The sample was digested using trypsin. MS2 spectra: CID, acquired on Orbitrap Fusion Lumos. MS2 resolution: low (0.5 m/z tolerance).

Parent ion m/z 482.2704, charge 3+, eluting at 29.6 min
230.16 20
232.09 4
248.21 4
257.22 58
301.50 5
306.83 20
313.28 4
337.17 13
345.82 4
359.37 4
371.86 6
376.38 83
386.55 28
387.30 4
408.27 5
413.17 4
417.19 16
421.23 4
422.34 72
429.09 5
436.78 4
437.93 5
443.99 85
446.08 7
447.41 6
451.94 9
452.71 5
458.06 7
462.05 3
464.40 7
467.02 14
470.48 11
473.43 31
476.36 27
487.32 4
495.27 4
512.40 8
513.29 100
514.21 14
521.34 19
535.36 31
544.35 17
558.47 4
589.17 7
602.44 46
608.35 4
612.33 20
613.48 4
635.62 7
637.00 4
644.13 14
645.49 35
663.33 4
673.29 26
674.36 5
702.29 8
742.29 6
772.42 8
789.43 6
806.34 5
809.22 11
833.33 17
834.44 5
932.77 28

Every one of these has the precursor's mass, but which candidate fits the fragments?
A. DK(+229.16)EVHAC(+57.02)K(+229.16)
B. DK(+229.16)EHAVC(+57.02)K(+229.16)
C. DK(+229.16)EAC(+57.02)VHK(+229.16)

DK(+229.16)EAC(+57.02)VHK(+229.16) (C). Matched b and y ions per candidate: 6 for A, 7 for B and 18 for C.

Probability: 98%
Interpreted peaks: 257.22 is y2++ | 306.83 is y3++ | 337.17 is b4++ | 376.38 is y1+ | 386.55 is y4++ | 417.19 is b5++ | 422.34 is y5++ | 443.99 is y7+++ | 467.02 is b6++ | 473.43 is b2+ | 476.36 is prec-H2O+++ | 513.29 is y2+ | 514.21 is y2+ isotope | 535.36 is b7++ | 602.44 is b3+ | 612.33 is y3+ | 613.48 is y3+ isotope | 673.29 is b4+ | 674.36 is b4+ isotope | 772.42 is y4+ | 833.33 is b5+ | 834.44 is b5+ isotope